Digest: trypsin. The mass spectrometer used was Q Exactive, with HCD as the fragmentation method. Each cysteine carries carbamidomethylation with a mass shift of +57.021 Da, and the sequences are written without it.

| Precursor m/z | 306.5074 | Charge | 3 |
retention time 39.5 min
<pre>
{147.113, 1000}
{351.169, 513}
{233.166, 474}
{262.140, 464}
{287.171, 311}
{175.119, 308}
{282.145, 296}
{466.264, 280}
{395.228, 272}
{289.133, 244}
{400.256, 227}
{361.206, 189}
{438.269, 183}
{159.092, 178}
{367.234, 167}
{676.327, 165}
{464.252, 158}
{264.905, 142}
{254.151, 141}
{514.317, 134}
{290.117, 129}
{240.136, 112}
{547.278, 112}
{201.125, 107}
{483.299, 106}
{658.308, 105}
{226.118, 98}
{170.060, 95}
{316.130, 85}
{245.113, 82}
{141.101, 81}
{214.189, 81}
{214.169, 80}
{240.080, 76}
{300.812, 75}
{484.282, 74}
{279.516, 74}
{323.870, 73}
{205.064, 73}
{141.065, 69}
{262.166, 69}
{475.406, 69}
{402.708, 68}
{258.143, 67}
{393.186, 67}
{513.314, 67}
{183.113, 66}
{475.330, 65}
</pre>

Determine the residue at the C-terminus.
That is lysine (K).

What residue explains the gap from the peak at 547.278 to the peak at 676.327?
The spacing of 129.049 matches glutamate (E), whose residue mass is 129.043.

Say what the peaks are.
y1 (147.11), W immonium (159.09), a2 (214.19), y2-NH3 (245.11), y2 (262.14), y3 (361.21), y6++ (402.71), y4 (547.28), y5-H2O (658.31), y5 (676.33)

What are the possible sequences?
IKEWVDK
Confidence in the match: very high, 99%

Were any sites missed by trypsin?
It contains 1, located after K2.